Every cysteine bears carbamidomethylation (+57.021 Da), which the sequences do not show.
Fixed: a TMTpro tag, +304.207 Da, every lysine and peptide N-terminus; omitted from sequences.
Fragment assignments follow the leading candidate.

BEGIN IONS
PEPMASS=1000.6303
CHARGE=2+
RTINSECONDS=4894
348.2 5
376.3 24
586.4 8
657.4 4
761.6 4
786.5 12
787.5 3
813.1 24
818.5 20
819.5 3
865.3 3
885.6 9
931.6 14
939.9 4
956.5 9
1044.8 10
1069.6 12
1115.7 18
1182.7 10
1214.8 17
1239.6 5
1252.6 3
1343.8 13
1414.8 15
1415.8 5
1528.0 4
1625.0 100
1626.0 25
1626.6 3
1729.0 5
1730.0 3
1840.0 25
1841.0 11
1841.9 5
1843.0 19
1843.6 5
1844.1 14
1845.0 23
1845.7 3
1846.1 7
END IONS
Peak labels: [(348.2, "a1"), (376.3, "b1"), (586.4, "b3"), (657.4, "b4"), (761.6, "y4"), (786.5, "b5"), (787.5, "b5 iso1"), (813.1, "y13²⁺"), (818.5, "y5"), (819.5, "y5 iso1"), (885.6, "b6"), (931.6, "y6"), (956.5, "b7"), (1044.8, "y7"), (1069.6, "b8"), (1115.7, "y8"), (1182.7, "b9"), (1214.8, "y9"), (1239.6, "b10"), (1343.8, "y10"), (1414.8, "y11"), (1415.8, "y11 iso1"), (1528.0, "y12"), (1625.0, "y13"), (1626.0, "y13 iso1"), (1729.0, "b12"), (1730.0, "b12 iso1")]
Peptide: APLAEVALLGGKPR
Assignment confidence: 0.99
Close rivals: none in contention
Molecular formula: C79[13C]14H160N20[15N]4O23 | Error: +1.1 ppm | Intensity explained: 75% | Protein: Probable cytosol aminopeptidase (pepA, A0A291Q6F0) | Position in protein: 164-177 | Taxon: Streptomyces formicae | Order taken from the database: G11-K12, P13-R14

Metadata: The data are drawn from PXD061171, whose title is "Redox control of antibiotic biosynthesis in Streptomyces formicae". The sample was sourced from Streptomyces formicae. Recorded for this sample: material: whole-cell biomass; medium: SFM agar; time: 5 days growth. Digestion protease: trypsin. Data were collected with CID fragmentation on Orbitrap Eclipse. Fragment masses are of low resolution, good to about 0.5 m/z.